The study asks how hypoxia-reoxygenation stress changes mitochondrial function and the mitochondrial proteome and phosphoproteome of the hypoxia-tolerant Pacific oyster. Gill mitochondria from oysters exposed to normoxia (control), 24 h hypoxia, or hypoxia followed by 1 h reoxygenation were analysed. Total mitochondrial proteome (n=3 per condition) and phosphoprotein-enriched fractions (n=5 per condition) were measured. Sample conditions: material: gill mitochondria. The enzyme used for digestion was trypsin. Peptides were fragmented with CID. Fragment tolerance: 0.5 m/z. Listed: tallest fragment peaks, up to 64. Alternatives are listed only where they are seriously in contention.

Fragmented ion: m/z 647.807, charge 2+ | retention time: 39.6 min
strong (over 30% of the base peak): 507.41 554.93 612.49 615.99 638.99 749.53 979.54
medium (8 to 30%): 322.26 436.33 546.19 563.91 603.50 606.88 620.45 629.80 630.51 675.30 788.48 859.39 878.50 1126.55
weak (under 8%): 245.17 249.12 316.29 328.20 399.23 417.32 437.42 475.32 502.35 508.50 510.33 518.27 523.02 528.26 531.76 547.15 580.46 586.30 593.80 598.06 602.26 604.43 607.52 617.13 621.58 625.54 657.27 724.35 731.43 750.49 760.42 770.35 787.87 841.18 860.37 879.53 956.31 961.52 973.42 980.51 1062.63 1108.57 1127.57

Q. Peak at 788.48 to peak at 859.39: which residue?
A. Gap of 70.91 observed, consistent with residue mass 71.04 for alanine (A).

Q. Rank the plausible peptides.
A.
1. APM[Oxidation]TEEIANFR | high, 99%

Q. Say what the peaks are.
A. y2 (322.26); b4-H2O (399.23); b4 (417.32); y3 (436.33); y3 iso1 (437.42); y4 (507.41); y4 iso1 (508.50); a5 (518.27); b5-H2O (528.26); b5 (546.19); b5 iso1 (547.15); y9-H2O^2 (554.93); y9^2 (563.91); y10-H2O^2 or y5-NH3 (603.50); y10^2 (612.49); y5 (620.45); y5 iso1 (621.58); precursor-H2O^2 (638.99); b6-H2O (657.27); b6 (675.30); y6-H2O (731.43); y6 (749.53); y6 iso1 (750.49); b7-H2O (770.35); b7 (788.48); b8 (859.39); b8 iso1 (860.37); y7 (878.50); y7 iso1 (879.53); y8-H2O (961.52); b9 (973.42); y8 (979.54); y8 iso1 (980.51); y9-H2O (1108.57); y9 (1126.55); y9 iso1 (1127.57)

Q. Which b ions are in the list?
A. b4, b5, b6, b7, b8 and b9.

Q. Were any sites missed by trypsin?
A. No, none.

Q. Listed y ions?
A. y2, y3, y4, y5, y6, y7, y8, y9 and y10.

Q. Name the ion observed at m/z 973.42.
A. That peak, m/z 973.42, is b9: the first 9 residues (APMTEEIAN), charge 1+.